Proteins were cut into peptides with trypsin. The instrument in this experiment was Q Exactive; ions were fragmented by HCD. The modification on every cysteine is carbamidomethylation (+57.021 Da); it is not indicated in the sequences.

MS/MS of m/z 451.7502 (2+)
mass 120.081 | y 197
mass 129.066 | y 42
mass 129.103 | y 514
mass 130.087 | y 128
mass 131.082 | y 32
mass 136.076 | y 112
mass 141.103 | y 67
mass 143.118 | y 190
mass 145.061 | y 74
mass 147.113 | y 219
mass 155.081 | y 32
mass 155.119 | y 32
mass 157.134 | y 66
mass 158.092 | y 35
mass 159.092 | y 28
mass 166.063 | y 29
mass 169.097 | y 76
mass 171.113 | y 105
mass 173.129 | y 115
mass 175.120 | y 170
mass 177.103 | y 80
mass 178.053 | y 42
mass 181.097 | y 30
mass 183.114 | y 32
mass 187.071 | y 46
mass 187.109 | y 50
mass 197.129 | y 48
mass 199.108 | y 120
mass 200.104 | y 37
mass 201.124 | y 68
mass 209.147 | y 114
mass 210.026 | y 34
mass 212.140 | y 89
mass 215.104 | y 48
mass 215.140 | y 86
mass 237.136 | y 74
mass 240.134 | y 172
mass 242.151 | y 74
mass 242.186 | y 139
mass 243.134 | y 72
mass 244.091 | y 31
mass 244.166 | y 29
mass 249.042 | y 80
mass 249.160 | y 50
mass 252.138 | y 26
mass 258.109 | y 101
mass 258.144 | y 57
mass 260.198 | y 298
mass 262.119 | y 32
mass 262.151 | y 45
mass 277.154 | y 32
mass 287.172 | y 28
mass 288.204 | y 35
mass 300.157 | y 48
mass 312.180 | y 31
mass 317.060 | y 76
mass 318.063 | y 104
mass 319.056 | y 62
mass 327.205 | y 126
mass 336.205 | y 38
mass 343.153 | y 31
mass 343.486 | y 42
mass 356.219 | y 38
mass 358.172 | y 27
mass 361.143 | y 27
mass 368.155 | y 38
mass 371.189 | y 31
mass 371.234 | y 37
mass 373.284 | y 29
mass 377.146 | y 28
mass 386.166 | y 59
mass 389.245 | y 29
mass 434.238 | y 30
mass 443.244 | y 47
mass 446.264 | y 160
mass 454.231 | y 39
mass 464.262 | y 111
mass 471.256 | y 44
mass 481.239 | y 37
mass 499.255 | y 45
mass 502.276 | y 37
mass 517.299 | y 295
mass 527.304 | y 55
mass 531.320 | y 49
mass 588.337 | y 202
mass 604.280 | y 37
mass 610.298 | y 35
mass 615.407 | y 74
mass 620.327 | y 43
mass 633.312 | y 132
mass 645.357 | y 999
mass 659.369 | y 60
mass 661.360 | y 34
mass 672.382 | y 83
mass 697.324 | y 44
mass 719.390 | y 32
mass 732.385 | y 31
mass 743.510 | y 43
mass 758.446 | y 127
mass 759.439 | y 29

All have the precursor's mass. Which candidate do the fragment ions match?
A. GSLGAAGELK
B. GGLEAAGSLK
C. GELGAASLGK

A (GSLGAAGELK). Looking at matched b and y ions, we get 10 for A, 3 for B and 4 for C.

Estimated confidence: 99%
Marked peaks: 129.103 -> y1-H2O+, 130.087 -> y1-NH3+, 145.061 -> b2+, 147.113 -> y1+, 200.104 -> int GAA, 240.134 -> b3-H2O+, 242.151 -> int LGA, 242.186 -> y2-H2O+, 258.109 -> int AGE, 258.144 -> b3+, 260.198 -> y2+, 300.157 -> int GEL, 371.234 -> y3-H2O+, 389.245 -> y3+, 446.264 -> y4+, 517.299 -> y5+, 588.337 -> y6+, 645.357 -> y7+, 758.446 -> y8+